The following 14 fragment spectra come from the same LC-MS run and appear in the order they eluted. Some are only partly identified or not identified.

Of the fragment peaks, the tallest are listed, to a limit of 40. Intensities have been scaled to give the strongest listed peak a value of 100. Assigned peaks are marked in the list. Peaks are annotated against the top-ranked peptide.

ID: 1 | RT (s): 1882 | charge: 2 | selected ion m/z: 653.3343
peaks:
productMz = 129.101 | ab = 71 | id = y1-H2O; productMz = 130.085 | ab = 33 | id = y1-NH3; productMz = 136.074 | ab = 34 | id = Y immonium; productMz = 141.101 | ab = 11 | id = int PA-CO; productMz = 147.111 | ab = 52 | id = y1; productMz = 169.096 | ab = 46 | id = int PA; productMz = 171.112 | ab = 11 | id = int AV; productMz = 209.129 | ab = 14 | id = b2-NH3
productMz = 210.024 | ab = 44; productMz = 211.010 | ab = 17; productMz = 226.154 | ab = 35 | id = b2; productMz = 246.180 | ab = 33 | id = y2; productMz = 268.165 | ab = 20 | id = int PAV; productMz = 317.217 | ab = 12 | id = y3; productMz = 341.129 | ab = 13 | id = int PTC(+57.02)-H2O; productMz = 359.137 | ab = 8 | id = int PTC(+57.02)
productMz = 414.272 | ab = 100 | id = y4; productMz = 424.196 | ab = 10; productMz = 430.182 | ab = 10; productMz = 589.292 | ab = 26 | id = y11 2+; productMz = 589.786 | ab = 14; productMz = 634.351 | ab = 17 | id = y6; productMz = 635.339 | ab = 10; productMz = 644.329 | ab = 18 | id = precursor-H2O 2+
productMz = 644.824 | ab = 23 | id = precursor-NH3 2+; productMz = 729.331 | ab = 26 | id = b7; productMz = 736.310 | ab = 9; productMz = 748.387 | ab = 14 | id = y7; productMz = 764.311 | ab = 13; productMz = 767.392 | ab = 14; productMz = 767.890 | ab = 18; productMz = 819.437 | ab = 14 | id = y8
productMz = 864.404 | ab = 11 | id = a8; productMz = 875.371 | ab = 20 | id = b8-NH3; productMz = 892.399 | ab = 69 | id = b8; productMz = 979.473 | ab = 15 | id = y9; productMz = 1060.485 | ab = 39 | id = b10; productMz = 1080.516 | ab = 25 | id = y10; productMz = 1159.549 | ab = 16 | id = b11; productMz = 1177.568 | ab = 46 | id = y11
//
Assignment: KPTC(+57.02)ANGYPAVK
Probability correct: 0.99
Next best: nothing close
Neutral mass: 1304.654 Da

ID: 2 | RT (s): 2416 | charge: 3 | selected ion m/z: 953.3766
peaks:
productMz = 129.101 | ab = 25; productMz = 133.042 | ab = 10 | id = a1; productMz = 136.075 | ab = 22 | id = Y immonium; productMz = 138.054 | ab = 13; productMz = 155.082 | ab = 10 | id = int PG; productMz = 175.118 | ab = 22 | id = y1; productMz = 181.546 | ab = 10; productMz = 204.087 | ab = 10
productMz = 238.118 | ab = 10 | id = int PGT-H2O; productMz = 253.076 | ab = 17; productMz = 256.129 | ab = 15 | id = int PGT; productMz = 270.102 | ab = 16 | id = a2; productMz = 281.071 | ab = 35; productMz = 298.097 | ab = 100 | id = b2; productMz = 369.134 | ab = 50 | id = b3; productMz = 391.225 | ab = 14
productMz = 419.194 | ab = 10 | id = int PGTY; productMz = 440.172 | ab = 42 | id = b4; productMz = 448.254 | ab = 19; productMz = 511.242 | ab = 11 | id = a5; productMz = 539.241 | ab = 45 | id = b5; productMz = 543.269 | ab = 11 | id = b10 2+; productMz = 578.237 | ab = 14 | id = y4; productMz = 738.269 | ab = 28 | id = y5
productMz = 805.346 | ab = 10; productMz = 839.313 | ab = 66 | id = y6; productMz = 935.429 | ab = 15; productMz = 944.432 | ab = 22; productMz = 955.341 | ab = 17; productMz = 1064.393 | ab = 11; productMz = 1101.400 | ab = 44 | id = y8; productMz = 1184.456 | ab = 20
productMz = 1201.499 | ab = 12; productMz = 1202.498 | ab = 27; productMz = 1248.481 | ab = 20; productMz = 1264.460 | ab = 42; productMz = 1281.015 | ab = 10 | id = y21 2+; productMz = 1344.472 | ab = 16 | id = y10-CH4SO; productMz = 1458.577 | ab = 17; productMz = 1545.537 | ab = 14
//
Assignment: C(+57.02)HAAVKPGTYYSN(+0.98)C(+57.02)M(+15.99)FDTC(+57.02)NC(+57.02)ER
Probability correct: 0.50
Next best: C(+57.02)HAAVKP(+15.99)GTYYSN(+0.98)C(+57.02)MFDTC(+57.02)NC(+57.02)ER (prob. 0.15); C(+57.02)HAAVKPGTYYSNC(+57.02)M(+15.99)FDTC(+57.02)NC(+57.02)ER with an M+1 precursor (prob. 0.10)
Neutral mass: 2857.108 Da

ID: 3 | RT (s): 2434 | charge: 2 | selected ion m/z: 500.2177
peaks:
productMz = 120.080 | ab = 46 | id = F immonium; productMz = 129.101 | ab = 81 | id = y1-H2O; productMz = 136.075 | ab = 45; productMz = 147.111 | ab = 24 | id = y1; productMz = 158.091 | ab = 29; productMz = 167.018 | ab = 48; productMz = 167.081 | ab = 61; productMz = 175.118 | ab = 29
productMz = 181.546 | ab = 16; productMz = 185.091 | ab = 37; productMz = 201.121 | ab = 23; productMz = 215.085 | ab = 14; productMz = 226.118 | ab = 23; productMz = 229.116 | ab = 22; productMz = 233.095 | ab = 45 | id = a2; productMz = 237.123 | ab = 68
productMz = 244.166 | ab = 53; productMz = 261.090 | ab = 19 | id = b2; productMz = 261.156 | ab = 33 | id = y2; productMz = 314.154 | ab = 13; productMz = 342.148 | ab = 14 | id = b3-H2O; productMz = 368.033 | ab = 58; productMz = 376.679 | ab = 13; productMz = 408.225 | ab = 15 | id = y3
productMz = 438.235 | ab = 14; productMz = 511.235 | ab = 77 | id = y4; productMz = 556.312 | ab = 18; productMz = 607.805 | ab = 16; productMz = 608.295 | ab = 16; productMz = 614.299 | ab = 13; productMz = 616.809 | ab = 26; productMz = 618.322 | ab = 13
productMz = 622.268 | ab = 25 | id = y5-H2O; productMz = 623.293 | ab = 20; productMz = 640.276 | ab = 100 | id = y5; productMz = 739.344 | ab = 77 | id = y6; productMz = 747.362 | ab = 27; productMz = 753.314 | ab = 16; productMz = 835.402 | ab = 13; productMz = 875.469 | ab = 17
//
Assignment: EMVECFNK
Probability correct: 0.99
Next best: nothing close
Neutral mass: 998.421 Da

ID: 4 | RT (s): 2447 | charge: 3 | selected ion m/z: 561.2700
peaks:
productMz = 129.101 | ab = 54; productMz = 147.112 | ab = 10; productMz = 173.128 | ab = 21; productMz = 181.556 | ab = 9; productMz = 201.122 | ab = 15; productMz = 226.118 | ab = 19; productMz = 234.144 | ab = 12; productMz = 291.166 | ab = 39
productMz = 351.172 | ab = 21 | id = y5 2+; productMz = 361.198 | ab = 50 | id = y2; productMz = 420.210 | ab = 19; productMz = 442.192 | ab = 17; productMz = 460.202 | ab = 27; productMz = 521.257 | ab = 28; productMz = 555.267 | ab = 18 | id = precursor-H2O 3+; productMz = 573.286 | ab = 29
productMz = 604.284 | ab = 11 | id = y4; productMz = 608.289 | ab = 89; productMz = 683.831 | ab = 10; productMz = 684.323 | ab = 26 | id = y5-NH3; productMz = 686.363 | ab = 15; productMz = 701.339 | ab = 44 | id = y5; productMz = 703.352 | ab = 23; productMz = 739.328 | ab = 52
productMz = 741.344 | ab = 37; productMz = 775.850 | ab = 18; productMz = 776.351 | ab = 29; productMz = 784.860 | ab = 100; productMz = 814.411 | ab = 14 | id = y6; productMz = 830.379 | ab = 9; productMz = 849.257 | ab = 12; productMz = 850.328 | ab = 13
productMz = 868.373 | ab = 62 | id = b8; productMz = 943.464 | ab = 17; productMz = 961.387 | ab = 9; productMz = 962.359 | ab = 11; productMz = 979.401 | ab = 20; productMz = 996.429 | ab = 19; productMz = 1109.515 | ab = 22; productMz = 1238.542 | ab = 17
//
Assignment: RQC(+57.02)THAGGLPQDWR
Probability correct: 0.70
Next best: nothing close
Neutral mass: 1680.788 Da

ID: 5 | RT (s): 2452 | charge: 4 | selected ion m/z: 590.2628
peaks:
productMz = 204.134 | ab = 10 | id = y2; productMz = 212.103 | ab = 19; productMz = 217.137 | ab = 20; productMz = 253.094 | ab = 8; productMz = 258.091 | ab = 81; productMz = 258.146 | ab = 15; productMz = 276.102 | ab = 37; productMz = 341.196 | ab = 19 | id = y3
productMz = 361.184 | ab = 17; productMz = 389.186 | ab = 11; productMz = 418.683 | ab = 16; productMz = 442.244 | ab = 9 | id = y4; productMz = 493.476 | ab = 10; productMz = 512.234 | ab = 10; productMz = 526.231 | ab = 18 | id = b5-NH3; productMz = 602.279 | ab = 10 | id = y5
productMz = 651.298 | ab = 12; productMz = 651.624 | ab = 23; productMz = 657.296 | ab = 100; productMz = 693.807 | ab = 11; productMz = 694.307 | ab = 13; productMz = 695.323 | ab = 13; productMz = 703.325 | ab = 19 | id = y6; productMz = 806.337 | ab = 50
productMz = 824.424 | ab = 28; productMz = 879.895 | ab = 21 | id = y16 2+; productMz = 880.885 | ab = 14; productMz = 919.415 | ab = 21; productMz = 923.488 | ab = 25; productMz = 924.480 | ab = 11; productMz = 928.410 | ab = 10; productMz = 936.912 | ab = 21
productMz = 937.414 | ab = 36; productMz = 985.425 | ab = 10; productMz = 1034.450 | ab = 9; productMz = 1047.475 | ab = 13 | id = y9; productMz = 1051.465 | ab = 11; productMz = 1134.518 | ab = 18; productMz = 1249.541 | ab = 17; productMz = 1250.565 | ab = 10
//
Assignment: SMIPNGESVHDSGAIC(+57.02)TC(+57.02)THGK
Probability correct: 0.90
Next best: nothing close
Neutral mass: 2357.022 Da

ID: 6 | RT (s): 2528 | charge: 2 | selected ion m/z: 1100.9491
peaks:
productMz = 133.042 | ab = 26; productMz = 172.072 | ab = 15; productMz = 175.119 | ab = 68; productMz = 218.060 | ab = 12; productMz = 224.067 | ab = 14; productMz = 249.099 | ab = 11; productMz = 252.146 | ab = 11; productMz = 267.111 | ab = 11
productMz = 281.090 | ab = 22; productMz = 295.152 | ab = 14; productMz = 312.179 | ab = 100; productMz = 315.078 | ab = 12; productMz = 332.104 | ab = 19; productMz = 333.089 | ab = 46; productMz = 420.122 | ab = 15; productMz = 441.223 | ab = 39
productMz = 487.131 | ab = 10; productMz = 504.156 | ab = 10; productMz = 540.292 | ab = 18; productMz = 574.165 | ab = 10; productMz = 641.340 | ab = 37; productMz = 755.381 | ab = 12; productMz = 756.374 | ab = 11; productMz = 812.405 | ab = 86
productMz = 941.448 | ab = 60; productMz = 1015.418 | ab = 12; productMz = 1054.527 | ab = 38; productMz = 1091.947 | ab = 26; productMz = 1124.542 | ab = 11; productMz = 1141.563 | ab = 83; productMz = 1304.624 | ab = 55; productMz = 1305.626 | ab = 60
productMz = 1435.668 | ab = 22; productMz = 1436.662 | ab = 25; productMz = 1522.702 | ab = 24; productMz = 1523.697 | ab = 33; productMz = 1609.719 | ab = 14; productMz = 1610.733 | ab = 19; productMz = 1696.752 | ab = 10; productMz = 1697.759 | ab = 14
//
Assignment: unidentified
Neutral mass: 2199.884 Da

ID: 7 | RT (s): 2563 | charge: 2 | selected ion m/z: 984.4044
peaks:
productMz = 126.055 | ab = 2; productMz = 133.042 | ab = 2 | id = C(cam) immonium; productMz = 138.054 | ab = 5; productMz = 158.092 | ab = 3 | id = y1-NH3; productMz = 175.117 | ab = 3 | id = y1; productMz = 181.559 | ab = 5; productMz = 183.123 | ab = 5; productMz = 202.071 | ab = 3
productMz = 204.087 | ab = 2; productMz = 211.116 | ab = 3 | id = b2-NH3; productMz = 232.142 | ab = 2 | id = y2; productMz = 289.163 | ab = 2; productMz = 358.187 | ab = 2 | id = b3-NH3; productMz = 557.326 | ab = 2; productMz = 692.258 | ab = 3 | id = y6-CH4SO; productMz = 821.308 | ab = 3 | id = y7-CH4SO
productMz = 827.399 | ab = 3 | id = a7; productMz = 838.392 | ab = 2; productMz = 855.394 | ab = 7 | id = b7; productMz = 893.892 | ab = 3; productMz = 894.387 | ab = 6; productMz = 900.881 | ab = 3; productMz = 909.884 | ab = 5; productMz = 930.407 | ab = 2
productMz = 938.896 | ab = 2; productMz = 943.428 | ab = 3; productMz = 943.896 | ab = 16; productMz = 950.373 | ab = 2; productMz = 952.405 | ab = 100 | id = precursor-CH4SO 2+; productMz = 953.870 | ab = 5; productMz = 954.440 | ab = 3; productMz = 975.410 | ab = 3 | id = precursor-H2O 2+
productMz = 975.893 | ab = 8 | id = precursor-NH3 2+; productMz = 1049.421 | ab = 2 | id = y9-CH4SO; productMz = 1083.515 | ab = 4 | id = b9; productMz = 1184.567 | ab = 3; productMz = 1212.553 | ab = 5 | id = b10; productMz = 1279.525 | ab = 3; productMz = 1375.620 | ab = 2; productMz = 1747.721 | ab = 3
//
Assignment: RAFSYTEVEEC(+57.02)GC(+57.02)M(+15.99)GR
Probability correct: 0.85
Next best: nothing close
Neutral mass: 1966.794 Da

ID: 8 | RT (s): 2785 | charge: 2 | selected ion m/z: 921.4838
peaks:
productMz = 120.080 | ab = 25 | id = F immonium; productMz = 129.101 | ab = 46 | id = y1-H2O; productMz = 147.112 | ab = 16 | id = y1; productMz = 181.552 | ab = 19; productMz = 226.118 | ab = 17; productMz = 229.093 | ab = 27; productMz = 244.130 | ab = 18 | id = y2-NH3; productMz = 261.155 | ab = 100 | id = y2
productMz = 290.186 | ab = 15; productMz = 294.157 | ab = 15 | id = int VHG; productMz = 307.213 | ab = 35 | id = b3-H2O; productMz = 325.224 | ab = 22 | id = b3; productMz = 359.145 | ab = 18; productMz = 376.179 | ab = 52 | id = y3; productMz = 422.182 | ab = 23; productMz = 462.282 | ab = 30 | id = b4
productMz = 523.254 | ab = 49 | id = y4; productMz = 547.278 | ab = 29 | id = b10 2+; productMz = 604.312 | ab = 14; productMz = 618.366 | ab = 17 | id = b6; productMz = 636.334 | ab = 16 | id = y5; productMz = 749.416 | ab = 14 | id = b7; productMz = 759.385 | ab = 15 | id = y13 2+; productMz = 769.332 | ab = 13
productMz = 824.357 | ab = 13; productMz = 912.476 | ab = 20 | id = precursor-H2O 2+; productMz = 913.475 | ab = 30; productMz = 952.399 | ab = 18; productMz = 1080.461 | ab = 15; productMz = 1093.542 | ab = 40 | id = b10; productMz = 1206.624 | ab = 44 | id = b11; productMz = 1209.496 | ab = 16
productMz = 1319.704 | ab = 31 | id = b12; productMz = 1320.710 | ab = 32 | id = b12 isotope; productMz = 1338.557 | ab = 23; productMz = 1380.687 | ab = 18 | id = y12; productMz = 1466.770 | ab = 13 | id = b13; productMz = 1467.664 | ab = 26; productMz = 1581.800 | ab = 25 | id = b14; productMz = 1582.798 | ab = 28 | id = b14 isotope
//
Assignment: KPVHGVMTNEIIFN(+0.98)NK
Probability correct: 0.99
Next best: nothing close
Neutral mass: 1840.953 Da

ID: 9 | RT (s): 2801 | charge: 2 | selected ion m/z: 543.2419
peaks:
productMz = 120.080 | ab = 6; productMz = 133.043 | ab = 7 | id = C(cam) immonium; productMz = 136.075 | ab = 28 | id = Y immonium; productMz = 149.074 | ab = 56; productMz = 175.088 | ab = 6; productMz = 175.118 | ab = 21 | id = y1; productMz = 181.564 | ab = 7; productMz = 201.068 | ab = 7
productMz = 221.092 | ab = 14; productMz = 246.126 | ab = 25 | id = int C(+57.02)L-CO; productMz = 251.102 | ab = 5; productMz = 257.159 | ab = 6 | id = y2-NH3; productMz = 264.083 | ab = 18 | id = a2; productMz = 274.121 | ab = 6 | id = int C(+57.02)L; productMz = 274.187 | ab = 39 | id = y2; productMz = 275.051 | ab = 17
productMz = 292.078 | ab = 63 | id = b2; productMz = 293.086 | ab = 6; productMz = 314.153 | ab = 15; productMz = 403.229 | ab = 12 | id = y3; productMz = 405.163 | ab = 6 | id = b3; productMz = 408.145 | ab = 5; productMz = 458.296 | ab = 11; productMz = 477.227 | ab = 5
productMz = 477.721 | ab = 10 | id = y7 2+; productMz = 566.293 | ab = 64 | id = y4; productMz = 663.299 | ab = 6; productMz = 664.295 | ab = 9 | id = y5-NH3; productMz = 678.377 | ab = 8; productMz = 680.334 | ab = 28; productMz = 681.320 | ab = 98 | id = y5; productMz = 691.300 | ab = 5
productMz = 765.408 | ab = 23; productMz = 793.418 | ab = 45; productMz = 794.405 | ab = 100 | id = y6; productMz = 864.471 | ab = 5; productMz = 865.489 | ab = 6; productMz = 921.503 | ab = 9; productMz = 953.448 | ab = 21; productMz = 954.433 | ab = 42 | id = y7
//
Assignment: MC(+57.02)LN(+0.98)YEVR
Probability correct: 0.99
Next best: nothing close
Neutral mass: 1084.469 Da

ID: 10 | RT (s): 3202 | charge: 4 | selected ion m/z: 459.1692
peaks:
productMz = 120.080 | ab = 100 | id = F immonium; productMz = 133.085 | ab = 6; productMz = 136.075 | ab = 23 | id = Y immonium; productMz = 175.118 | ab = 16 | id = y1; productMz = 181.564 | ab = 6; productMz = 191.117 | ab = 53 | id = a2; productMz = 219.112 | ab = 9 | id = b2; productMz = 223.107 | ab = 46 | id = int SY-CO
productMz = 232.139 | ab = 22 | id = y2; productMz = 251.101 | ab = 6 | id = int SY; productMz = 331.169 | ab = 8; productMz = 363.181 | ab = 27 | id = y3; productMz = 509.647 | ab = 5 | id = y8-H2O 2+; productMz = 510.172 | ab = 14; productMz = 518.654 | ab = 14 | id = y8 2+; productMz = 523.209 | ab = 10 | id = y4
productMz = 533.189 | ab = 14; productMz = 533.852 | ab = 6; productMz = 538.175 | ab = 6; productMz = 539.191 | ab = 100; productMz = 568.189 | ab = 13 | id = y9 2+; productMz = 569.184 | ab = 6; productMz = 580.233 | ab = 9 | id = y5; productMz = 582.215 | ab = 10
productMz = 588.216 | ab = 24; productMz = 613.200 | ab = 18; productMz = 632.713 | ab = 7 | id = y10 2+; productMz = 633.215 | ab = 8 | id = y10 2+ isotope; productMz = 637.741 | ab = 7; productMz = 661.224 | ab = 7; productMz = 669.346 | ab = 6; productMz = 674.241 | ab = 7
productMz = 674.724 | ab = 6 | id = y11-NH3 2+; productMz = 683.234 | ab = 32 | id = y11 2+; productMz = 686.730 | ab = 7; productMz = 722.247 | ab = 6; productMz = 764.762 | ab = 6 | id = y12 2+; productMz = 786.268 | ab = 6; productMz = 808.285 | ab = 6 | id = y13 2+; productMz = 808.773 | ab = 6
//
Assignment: AFSYTEVEEC(+57.02)GC(+57.02)MGR with a calcium ion in place of two protons (+37.947 Da); the site is not settled
Probability correct: 0.90
Next best: nothing close
Neutral mass: 1832.648 Da

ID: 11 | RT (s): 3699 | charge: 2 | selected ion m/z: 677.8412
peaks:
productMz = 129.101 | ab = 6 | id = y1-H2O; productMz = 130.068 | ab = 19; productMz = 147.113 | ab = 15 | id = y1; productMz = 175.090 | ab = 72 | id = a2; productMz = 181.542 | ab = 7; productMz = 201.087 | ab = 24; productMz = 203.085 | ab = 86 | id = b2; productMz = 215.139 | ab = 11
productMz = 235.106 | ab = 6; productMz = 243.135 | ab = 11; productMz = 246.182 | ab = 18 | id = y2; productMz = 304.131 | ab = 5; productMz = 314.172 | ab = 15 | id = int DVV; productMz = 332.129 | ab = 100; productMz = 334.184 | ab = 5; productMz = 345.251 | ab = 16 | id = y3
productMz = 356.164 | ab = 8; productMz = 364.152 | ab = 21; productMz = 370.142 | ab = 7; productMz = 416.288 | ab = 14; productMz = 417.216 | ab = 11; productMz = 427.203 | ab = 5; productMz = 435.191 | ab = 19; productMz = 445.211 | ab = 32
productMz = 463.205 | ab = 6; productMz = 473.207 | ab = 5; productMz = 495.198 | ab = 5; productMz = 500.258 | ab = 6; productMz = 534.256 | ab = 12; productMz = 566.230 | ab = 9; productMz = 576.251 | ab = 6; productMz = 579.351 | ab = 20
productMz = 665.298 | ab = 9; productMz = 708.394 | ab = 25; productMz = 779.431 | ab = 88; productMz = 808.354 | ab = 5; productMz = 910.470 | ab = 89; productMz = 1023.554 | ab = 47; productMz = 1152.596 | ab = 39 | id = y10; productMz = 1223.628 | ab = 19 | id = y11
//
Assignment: MAAQENHIDVVK
Probability correct: 0.65
Next best: nothing close
Neutral mass: 1353.668 Da

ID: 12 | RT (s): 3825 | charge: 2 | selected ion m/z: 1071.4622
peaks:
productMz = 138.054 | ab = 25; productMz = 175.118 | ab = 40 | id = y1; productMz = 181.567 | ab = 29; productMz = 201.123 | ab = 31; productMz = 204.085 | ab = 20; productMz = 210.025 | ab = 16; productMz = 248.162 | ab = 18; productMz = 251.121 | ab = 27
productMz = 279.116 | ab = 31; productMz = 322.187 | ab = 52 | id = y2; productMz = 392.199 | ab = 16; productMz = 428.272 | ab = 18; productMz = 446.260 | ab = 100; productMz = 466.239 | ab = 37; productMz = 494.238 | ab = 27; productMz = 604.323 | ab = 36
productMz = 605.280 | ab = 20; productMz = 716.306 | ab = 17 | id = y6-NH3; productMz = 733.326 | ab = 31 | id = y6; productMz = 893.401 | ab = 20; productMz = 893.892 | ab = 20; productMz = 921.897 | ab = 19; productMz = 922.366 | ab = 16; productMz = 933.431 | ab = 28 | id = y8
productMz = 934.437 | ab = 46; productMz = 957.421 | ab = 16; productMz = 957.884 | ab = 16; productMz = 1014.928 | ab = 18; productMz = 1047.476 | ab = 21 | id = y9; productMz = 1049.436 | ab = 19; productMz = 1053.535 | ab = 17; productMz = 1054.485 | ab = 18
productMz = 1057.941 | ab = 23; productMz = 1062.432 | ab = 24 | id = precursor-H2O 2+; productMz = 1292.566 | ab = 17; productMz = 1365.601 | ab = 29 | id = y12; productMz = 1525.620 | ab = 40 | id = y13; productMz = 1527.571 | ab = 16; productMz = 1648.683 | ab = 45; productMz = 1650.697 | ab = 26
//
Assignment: GQTC(+57.02)GLC(+57.02)GNFNSIQAD(-18.01)DFR
Probability correct: 0.20
Next best: GQTC(+57.02)GLC(+57.02)GNFNSIQADD(-18.01)FR (prob. 0.20)
Neutral mass: 2140.910 Da

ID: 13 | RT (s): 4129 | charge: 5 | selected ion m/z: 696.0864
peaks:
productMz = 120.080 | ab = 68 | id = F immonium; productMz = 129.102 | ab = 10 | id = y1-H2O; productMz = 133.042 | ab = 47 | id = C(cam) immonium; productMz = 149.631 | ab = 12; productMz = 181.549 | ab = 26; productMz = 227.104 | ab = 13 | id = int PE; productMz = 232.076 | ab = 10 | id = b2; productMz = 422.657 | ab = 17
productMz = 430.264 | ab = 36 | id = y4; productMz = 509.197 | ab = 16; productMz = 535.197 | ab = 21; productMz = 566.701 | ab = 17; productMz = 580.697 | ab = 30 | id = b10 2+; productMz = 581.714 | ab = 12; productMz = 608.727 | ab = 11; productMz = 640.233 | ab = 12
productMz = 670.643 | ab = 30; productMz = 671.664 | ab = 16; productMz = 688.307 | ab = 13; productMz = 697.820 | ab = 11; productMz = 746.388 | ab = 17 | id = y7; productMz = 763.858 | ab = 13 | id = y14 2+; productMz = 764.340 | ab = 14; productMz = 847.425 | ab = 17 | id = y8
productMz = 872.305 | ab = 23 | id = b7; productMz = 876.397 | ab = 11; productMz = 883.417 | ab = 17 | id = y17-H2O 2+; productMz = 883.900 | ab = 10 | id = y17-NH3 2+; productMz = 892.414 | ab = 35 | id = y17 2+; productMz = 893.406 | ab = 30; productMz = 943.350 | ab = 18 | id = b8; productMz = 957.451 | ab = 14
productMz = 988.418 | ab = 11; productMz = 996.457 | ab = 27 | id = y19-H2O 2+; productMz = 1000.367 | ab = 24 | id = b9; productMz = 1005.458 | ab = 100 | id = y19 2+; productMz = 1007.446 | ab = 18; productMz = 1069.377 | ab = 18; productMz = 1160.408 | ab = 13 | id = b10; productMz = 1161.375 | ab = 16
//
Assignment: AC(+57.02)EDHC(+57.02)VAGC(+57.02)FC(+57.02)PEGTVLDDIGQTGC(+57.02)VPVSK with a calcium ion in place of two protons (+37.947 Da); the site is not settled
Probability correct: 0.40
Next best: nothing close
Neutral mass: 3475.396 Da

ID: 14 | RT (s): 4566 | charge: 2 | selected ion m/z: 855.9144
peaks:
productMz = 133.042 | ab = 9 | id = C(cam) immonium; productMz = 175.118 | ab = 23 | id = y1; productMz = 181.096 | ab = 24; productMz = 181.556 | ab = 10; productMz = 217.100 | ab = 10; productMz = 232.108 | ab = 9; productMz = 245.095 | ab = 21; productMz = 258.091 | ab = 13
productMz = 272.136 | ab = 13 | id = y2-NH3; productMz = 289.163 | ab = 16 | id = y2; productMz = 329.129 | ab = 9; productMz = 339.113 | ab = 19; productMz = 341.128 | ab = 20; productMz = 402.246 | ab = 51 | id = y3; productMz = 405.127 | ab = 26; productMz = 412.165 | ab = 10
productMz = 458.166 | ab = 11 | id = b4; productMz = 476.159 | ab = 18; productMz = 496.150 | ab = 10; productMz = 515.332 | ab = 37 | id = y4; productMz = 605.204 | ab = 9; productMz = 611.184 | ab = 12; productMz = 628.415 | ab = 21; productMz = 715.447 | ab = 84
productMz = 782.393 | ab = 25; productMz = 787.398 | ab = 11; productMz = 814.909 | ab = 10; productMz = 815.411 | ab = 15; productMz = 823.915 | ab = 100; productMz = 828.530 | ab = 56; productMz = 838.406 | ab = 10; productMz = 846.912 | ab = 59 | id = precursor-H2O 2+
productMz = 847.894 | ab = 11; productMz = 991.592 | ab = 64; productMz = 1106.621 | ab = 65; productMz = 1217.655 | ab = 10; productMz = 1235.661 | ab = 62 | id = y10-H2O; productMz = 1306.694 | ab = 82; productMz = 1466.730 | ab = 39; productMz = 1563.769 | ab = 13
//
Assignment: AEC(+57.02)PFLTFDDLLNR
Probability correct: 0.50
Next best: nothing close
Neutral mass: 1709.814 Da

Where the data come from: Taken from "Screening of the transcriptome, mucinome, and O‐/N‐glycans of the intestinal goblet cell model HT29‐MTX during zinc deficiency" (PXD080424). The sample comes from Homo sapiens. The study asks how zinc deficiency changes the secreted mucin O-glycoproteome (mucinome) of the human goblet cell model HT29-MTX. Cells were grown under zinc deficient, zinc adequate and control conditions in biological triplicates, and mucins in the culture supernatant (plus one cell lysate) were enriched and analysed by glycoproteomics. Proteins were digested with trypsin. The spectra come from Orbitrap Eclipse, and fragmentation was by HCD.